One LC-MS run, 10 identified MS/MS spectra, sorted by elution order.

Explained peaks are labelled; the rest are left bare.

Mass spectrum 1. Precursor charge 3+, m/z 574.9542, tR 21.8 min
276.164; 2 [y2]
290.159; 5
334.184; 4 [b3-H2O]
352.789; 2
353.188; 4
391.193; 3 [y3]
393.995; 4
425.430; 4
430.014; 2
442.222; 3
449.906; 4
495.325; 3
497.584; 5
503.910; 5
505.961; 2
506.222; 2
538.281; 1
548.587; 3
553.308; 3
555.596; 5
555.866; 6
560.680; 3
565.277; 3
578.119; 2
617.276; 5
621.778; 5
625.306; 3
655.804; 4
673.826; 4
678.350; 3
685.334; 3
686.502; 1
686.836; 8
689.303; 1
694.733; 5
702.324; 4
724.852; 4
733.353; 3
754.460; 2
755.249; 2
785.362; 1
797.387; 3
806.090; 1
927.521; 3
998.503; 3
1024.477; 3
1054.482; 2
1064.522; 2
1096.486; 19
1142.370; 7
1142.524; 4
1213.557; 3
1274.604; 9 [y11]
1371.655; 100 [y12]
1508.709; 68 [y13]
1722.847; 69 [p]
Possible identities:
1. TIHPAYRTGTFSDTR | 90%
Matched intensity: 59%

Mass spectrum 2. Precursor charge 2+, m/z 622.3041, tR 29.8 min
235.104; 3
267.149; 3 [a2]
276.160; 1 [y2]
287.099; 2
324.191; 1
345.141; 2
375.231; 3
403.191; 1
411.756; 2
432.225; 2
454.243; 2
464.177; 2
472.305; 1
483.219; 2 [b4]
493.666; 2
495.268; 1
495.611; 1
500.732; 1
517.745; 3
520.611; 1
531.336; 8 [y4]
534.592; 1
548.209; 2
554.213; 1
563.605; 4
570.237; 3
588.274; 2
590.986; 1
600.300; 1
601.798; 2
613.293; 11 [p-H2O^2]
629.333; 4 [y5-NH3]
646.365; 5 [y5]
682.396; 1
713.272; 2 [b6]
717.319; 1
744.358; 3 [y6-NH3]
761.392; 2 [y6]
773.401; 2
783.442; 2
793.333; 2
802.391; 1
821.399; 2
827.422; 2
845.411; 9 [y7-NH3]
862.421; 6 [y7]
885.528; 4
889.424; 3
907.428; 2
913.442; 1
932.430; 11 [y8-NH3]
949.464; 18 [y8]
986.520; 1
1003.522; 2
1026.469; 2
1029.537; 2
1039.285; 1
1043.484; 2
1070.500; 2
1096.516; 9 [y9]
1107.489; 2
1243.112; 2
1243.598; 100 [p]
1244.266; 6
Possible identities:
1. FFSTDDVRTR | 99%
Matched intensity: 67%

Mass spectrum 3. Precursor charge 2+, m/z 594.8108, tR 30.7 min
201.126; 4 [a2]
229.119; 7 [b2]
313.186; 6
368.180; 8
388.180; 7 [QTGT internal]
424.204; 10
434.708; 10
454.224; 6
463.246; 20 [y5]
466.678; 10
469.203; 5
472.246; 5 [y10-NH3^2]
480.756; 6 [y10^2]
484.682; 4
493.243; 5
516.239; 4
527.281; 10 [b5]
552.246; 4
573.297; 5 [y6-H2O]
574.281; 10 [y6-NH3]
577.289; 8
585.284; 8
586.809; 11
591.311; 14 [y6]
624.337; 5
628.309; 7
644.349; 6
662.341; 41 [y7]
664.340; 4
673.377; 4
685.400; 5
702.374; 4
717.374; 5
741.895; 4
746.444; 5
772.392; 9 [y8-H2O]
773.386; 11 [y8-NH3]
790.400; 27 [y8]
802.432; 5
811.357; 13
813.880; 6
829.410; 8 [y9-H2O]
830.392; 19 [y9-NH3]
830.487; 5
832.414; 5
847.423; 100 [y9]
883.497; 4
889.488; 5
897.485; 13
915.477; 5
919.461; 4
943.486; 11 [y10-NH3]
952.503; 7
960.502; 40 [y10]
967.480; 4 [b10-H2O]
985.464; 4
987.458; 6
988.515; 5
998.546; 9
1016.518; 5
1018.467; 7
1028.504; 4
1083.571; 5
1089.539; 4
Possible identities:
1. DLLGQAQTGTGK | 99%
Matched intensity: 57%

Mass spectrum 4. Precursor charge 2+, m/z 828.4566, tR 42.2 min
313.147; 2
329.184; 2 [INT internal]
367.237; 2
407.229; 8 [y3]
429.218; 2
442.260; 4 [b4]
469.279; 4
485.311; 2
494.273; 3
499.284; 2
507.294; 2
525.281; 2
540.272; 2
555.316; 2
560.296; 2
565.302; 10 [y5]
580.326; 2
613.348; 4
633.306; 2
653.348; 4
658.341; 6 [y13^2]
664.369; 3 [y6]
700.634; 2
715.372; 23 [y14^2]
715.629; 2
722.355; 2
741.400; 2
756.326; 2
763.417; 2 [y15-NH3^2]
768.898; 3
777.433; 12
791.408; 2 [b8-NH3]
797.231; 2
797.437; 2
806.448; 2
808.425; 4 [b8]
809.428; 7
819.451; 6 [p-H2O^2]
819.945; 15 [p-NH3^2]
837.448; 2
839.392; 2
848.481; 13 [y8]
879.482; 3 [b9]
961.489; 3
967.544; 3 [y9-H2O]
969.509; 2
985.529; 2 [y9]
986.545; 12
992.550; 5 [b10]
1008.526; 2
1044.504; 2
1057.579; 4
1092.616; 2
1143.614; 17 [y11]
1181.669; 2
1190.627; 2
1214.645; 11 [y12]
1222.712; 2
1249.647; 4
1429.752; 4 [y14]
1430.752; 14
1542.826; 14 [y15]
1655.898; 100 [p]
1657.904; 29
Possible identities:
1. IINTASAHALVASPYK | 99%
Matched intensity: 61%

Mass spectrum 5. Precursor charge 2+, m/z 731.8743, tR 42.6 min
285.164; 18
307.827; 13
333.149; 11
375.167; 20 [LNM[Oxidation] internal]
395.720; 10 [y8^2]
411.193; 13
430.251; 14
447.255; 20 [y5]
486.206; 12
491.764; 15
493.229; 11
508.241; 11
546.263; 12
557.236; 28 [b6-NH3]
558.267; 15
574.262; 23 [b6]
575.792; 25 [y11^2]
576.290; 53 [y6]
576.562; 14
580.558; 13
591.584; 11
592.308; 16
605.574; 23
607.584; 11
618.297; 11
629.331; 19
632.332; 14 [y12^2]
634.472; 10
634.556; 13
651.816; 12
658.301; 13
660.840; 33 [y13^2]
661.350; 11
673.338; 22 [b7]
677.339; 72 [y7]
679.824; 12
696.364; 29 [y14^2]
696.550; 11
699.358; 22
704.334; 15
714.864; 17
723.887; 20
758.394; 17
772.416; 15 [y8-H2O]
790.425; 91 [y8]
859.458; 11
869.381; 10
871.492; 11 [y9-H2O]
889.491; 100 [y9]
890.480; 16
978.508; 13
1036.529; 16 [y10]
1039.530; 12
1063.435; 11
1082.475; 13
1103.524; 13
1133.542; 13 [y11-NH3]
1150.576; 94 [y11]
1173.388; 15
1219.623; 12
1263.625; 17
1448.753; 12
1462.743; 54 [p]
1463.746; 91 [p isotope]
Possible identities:
1. AAGLNM[Oxidation]VITETGAAK | 99%
Matched intensity: 58%

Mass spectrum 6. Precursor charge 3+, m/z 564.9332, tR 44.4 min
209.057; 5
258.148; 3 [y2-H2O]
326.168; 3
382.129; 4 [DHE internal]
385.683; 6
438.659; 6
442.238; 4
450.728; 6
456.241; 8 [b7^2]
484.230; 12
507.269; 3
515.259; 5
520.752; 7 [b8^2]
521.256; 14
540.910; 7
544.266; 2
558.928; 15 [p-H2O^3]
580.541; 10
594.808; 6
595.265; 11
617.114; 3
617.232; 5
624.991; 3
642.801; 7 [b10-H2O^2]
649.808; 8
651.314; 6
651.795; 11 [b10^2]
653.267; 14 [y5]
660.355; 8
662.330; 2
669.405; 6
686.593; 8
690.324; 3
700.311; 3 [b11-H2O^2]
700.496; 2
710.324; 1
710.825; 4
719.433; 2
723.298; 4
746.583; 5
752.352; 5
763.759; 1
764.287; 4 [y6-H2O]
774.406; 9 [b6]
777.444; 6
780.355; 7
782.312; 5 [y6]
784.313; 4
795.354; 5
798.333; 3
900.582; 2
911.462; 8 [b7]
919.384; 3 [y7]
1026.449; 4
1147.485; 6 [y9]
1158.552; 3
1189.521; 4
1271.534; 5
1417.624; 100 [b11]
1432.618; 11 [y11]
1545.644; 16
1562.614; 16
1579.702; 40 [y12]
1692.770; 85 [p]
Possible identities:
1. LFERIDHEFDDEK | 99%
Matched intensity: 58%

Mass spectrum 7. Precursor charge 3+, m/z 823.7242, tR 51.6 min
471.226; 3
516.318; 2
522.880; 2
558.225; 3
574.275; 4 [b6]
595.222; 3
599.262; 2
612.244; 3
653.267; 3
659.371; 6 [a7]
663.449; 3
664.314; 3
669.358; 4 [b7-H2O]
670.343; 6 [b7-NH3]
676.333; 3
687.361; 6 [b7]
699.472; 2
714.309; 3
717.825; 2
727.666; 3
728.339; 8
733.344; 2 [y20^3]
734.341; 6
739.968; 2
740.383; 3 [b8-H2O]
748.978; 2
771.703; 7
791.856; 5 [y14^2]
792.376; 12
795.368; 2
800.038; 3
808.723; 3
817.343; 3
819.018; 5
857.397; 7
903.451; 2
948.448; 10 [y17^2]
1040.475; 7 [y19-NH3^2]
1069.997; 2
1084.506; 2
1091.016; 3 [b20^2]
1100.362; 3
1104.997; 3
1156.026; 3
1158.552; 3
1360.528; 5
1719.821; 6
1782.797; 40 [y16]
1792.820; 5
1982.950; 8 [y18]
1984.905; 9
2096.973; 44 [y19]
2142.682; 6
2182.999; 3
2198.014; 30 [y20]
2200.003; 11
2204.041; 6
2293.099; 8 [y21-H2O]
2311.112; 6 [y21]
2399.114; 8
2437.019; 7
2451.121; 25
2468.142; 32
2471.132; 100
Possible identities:
1. ASITNSIAEGEAM[Oxidation]QFPVM[Oxidation]RDAAK | 90%
Matched intensity: 36%

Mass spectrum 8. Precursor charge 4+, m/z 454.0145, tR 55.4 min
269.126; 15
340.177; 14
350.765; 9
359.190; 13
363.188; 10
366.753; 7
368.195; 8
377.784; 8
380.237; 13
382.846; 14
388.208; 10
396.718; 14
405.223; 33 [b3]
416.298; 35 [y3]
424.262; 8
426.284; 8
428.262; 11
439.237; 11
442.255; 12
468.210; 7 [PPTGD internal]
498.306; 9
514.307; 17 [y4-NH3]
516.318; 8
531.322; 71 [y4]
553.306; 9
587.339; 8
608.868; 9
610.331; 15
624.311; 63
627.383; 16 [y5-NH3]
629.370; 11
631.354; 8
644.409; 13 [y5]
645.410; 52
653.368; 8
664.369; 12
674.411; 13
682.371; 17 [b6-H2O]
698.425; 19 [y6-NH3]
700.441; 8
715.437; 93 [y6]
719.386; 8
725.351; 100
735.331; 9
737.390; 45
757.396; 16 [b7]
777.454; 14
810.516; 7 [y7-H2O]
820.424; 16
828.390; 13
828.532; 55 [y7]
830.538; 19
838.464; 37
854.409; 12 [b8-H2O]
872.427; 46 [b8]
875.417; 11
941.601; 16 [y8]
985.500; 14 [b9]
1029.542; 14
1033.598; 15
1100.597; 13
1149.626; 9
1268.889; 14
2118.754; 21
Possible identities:
1. FTRPPTGDILAIDRIK | 99%
Matched intensity: 39%

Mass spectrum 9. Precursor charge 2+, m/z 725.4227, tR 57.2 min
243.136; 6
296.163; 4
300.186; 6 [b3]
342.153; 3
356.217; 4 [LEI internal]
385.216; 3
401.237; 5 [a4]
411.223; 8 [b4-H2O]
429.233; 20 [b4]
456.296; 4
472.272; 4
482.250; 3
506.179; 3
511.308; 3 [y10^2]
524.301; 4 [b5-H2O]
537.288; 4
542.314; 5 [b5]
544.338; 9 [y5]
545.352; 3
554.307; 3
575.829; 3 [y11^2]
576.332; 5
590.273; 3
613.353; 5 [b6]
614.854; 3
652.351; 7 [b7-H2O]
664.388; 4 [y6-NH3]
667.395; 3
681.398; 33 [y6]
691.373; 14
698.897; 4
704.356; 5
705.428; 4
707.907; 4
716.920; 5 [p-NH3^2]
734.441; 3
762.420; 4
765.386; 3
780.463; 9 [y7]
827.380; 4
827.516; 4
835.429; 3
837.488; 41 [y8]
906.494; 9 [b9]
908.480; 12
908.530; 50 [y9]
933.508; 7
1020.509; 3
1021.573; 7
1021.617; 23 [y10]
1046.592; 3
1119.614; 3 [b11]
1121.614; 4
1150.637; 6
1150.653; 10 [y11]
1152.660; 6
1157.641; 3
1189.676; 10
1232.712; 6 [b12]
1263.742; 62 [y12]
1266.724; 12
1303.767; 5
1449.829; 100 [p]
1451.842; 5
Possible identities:
1. SVLEIAGVHNVLAK | 99%
Matched intensity: 70%

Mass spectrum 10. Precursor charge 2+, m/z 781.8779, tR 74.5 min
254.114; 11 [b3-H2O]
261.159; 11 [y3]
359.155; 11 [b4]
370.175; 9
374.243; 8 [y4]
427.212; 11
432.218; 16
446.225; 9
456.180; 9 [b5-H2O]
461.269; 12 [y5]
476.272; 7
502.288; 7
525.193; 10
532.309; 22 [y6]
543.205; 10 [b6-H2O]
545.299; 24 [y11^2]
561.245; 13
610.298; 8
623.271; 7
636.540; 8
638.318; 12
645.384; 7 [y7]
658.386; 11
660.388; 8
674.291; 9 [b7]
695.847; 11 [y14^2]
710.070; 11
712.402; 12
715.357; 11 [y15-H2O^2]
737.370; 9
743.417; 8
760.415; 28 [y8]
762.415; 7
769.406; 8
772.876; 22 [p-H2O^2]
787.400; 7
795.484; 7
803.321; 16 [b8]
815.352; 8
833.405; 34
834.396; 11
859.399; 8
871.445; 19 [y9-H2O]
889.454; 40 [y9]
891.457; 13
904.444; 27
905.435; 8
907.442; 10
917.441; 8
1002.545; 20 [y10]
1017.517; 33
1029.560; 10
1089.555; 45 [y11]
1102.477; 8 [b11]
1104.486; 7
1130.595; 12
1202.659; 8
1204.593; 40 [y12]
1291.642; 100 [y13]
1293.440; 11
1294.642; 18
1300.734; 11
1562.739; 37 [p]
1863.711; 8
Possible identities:
1. DGVSDSLEDLASIGGK | 99%
Matched intensity: 54%

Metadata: enzyme=trypsin. Mass spectrometer used: timsTOF Pro.